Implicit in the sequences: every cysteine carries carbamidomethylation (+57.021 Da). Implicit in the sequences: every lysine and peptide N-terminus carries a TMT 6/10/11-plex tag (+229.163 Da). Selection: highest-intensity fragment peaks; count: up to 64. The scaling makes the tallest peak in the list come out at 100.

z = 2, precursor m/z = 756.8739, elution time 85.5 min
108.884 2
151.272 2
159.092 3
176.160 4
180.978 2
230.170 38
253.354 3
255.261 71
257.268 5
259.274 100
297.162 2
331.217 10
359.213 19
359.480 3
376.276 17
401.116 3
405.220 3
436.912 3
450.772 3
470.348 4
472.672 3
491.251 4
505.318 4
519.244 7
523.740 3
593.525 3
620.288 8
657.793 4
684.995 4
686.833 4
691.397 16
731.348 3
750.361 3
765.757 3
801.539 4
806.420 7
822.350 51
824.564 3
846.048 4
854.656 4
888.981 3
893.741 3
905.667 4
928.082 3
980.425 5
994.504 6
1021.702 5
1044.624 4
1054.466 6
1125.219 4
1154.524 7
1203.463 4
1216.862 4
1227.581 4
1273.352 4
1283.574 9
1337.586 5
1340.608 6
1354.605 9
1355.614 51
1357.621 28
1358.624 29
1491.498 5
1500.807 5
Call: ECTSDWEK [almost certain]
Precursor error: +0.0 ppm
Share of listed intensity explained: 30%
Bonds covered: 7 of 7
Precursor neutral mass: 1511.733 Da
Residues whose order the peaks leave open: none
Assignments: y1 +K = 376.276, y2 +E = 505.318, y3 +W = 691.397, y4 +D = 806.420, y6 +TS = 994.504, y7 +C = 1154.524, b1 +E = 359.213, b2 +C = 519.244, b3 +T = 620.288, b5 +SD = 822.350, a1 = 331.217, a2 = 491.251, immonium W = 159.092, whole tag = 230.170

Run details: Sample origin: Mytilus galloprovincialis. Sample details: run type: fraction series; material: gills; mixed conditions: control, solvent control (acetone) and TDCPP 10 µg/L at 7 and 28 days; extract: high pH reversed-phase peptide fraction; fraction: fraction 3. Protease used: trypsin. Run on LTQ Orbitrap Elite.